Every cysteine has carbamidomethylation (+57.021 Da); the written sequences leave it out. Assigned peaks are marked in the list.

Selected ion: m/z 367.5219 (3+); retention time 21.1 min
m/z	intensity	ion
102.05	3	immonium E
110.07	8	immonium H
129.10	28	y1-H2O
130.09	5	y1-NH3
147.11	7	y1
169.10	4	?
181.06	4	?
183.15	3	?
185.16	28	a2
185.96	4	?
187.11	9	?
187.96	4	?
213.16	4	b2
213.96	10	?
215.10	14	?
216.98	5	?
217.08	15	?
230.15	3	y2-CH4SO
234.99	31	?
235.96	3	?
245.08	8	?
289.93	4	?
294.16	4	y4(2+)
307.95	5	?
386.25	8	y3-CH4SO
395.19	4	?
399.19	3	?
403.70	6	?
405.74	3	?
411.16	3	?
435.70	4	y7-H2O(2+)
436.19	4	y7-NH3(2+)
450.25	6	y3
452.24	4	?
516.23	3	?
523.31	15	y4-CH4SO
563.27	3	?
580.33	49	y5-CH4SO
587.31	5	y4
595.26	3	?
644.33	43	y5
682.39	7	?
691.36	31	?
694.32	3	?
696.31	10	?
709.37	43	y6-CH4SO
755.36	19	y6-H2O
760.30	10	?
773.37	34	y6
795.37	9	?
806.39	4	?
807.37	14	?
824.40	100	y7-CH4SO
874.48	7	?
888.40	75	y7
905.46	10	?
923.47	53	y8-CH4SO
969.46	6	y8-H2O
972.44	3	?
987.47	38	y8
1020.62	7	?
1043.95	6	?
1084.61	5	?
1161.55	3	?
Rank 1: IVDEGHRM(+15.99)K (0.99)
PTMs: oxidation on M8 | Molecular formula: C45H77N15O15S | Calculated monoisotopic mass: 1099.5444 Da | Matched intensity: 68% | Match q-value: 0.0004 | Observed mass: 1099.544 Da

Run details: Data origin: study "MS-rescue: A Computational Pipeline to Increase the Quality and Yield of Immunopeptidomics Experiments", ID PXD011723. The sample derives from Homo sapiens. Experimental condition: strain: Jurkat; material: cells; health: T-cell acute lymphoblastic leukemia; treatment: lysis with sodium deoxycholate; dose: 0.25% (w/v); extract: HLA class I immunoprecipitation (W6/32); fraction: pooled even fractions. The spectra come from peptides that were not subjected to protease digestion. MS instrument: Orbitrap Fusion Lumos.